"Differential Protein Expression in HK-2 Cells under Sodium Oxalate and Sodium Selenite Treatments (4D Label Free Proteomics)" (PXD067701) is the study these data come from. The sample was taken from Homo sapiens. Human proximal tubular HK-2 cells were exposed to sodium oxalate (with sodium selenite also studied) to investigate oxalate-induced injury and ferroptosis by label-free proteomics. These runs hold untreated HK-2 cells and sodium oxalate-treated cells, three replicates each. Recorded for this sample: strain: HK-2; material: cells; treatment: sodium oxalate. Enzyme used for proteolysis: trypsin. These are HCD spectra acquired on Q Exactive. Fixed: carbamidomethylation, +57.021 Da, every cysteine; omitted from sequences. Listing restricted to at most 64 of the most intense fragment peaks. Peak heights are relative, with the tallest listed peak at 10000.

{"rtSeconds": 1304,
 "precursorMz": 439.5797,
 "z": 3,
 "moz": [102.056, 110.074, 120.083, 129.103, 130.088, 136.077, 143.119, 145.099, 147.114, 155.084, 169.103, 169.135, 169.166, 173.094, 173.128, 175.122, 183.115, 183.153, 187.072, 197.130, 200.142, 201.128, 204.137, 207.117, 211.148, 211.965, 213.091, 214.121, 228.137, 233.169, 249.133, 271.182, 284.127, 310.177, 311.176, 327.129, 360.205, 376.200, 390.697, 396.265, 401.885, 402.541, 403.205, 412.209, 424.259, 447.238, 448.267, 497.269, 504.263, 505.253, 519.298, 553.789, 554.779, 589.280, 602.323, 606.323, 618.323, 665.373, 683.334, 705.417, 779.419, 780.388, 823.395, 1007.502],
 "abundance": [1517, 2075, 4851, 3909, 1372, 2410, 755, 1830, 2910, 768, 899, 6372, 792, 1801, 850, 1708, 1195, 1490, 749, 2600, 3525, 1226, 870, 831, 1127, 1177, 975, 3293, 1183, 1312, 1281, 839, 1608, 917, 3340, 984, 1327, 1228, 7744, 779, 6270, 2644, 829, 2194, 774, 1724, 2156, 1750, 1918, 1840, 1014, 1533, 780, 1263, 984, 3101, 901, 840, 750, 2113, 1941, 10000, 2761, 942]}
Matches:
  IPVNLPGEHGQR [very high, 99%]
Formula: C57H93N19O17 | Calculated mass: 1315.6997 Da | Precursor error: +13.3 ppm | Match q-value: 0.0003 | Protein: Fibronectin (FN1, P02751) | Organism: Homo sapiens | Neutral mass: 1315.717 Da | Termini: one end was not made by the enzyme | Residues the ladder does not order: G7-E8, G10-Q11
Peak assignments:
- 175.122: y1+
- 360.205: y3+
- 497.269: y4+
- 249.133: y4++
- 683.334: y6+
- 780.388: y7+
- 390.697: y7++
- 447.238: y8++
- 1007.502: y9+
- 504.263: y9++
- 553.789: y10++
- 602.323: y11++
- 401.885: y11+++
- 211.148: b2+
- 424.259: b4+
- 183.153: a2+
- 396.265: a4+
- 284.127: int PGE
- 311.176: int PVN
- 102.056: immonium E
- 110.074: immonium H